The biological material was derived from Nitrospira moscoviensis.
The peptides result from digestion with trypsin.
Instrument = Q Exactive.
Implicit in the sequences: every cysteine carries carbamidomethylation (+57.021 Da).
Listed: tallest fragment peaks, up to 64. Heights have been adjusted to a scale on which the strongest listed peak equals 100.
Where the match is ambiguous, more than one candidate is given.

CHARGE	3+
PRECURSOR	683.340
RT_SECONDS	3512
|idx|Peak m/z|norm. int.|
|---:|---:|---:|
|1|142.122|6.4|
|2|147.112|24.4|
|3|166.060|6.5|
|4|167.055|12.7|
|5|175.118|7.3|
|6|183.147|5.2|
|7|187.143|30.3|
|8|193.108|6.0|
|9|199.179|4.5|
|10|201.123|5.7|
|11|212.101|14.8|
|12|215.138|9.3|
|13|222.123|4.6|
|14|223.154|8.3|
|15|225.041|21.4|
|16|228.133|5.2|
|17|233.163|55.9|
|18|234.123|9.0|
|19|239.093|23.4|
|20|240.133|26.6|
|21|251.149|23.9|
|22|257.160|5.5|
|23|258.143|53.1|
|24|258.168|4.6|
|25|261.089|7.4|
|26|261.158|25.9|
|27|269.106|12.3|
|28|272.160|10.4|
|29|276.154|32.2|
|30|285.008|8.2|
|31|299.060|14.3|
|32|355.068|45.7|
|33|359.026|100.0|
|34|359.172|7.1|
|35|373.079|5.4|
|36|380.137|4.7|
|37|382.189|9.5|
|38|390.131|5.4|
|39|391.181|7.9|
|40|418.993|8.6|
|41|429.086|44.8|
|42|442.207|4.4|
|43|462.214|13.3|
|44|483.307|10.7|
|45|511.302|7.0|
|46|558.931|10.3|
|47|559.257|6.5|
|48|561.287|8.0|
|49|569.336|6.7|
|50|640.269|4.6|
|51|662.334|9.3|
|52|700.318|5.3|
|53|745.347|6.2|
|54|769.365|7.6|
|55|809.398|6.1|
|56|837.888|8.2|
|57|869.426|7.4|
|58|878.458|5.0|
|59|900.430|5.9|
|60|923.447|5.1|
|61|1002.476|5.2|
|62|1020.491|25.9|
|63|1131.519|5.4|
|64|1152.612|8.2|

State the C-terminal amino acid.
Residue: lysine (K).

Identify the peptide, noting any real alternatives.
FILHMEEKPNFTVADEK 0.99

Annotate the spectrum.
147.112 -> y1, 233.163 -> a2, 258.143 -> y2-H2O, 261.158 -> b2, 272.160 -> int TVA, 276.154 -> y2, 359.172 -> int PNF, 382.189 -> int LHM, 390.131 -> int MEE, 391.181 -> y3, 462.214 -> y4, 483.307 -> a4, 511.302 -> b4, 558.931 -> y14+++, 561.287 -> y5, 662.334 -> y6, 769.365 -> y13++, 809.398 -> y7, 837.888 -> y14++, 900.430 -> b7, 923.447 -> y8, 1002.476 -> y9-H2O, 1020.491 -> y9